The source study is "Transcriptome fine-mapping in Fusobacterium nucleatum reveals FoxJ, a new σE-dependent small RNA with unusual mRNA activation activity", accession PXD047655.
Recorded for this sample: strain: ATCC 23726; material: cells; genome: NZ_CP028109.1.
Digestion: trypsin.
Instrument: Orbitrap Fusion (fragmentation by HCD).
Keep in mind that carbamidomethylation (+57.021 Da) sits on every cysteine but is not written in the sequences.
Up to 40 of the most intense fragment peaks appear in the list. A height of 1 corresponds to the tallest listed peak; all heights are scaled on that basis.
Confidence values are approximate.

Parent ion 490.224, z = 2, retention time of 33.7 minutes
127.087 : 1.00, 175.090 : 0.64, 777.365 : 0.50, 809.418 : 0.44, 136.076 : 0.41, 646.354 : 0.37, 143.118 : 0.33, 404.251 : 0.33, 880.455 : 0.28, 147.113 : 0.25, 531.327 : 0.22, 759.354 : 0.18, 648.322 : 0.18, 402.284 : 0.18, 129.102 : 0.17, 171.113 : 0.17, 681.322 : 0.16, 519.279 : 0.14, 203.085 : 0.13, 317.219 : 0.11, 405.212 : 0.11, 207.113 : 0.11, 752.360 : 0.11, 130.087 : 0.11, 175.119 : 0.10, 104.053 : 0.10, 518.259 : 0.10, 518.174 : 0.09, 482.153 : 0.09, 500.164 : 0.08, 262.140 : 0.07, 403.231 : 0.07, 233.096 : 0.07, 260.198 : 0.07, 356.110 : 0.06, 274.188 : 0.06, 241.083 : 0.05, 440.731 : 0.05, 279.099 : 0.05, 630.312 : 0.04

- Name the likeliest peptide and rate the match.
  AMEEDSGIK
Conf.: very high
Lower-ranked matches: n/a

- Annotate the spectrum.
  175.09: a2
777.37: y7
404.25: y4
147.11: y1
759.35: y7-H2O
648.32: y6
129.10: y1-H2O
519.28: y5
203.09: b2
317.22: y3
130.09: y1-NH3
104.05: M immonium
260.20: y2
630.31: y6-H2O
Apparently also in the isolation window: VAYDEVRK/2 at m/z 490.26, with b2 171.11, y3 402.28, y4 531.33, y5 646.35, y6 809.42, y7 880.46